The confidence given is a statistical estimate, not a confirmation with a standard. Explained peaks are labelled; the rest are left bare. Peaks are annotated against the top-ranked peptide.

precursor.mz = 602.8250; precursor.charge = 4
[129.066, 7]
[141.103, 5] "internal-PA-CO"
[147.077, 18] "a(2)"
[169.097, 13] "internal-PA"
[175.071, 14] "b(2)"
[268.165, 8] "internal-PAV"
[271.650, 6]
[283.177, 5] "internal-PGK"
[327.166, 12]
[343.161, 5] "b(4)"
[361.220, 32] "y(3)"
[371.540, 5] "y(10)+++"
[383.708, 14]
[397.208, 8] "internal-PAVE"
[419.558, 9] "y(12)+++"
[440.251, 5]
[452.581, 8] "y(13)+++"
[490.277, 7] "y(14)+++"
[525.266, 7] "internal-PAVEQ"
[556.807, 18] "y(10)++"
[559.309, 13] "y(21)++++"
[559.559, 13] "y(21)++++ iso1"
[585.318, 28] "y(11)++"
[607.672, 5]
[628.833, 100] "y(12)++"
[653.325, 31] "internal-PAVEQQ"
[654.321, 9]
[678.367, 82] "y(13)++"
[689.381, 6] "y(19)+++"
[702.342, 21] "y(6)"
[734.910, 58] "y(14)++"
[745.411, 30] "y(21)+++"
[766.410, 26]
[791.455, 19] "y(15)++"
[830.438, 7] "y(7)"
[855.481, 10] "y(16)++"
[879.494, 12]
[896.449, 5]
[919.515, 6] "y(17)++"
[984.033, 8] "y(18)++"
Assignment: SSPAVEQQLLVSGPGKKPEDSRV (99%)
Elemental formula: C103H174N30O36 | Calculated mass: 2407.2707 Da | Cleavages seen: 14 of 22 | Neutral mass: 2407.271 Da | Stretches of unproven order: P3-A4, P14-K16, P18-D20, S21-V23

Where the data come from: Recorded for this sample: run type: standard. Dissociation method: HCD. Material: synthetic peptides.